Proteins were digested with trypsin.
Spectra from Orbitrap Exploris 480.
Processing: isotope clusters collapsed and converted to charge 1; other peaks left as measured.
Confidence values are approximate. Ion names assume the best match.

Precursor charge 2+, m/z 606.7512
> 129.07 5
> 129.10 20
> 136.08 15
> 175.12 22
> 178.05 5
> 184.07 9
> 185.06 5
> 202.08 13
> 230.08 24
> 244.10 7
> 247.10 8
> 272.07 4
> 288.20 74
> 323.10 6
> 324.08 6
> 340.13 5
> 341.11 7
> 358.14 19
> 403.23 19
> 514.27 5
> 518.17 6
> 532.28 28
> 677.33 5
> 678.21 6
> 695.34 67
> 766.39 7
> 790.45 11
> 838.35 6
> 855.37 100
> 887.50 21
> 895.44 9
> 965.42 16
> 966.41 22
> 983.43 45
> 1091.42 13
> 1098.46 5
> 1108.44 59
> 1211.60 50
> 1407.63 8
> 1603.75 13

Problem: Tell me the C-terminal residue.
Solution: R, that is, arginine.

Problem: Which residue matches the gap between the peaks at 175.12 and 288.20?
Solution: They sit 113.08 apart, and that matches leucine or isoleucine (L/I) (residue mass 113.08).

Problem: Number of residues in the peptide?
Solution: The peptide is 9 residues long.

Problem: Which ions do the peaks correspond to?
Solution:
mz,ion
175.12,y1
288.20,y2
403.23,y3
532.28,y4
695.34,y5
855.37,y6
983.43,y7
1098.46,y8
230.08,b2
358.14,b3
518.17,b4
514.27,y4-H2O
677.33,y5-H2O
838.35,y6-NH3
965.42,y7-H2O
966.41,y7-NH3
340.13,b3-H2O
341.11,b3-NH3
202.08,a2
136.08,Y immonium

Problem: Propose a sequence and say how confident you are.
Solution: NDQC(+57.02)YEDIR, probability 99%

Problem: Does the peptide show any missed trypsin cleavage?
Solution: Zero.

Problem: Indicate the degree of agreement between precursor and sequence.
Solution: Using the theoretical m/z of 606.7511, one obtains an error of +0.1 ppm.

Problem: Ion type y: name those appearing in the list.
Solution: y1, y2, y3, y4, y5, y6, y7 and y8.